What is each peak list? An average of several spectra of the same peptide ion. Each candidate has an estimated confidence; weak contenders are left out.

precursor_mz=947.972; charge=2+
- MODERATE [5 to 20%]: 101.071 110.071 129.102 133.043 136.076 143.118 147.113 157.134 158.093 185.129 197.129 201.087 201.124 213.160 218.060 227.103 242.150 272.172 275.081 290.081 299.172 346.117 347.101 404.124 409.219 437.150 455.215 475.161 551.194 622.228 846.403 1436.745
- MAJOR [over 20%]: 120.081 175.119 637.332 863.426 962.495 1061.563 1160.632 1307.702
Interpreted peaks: 175.119 -> y1; 409.219 -> y3; 637.332 -> y5; 863.426 -> y7; 962.495 -> y8; 1061.563 -> y9; 1160.632 -> y10; 1307.702 -> y11; 1436.745 -> y12; 185.129 -> b2; 242.150 -> b3; 299.172 -> b4; 158.093 -> y1-NH3; 846.403 -> y7-NH3; 157.134 -> a2; 197.129 -> int. VP; 218.060 -> int. GC(+57.02); 227.103 -> int. PE; 275.081 -> int. GGC(+57.02); 290.081 -> int. C(+57.02)E; 346.117 -> int. AGGC(+57.02); 347.101 -> int. GC(+57.02)E; 404.124 -> int. GGC(+57.02)E; 437.150 -> int. C(+57.02)EF; 455.215 -> int. PEVE; 120.081 -> imm F; 133.043 -> imm C(cam)
Proposed peptide: IAGGC(+57.02)EFVVVPEVEFSR
Est. probability: 99%
PTMs: carbamidomethylation on C5
Elemental formula: C85H131N21O26S
Monoisotopic mass: 1893.9295 Da
Source protein: ATP-dependent 6-phosphofructokinase isozyme 1 (pfkA, P0A796)

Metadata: The sample was taken from Escherichia coli. Fragmentation | HCD.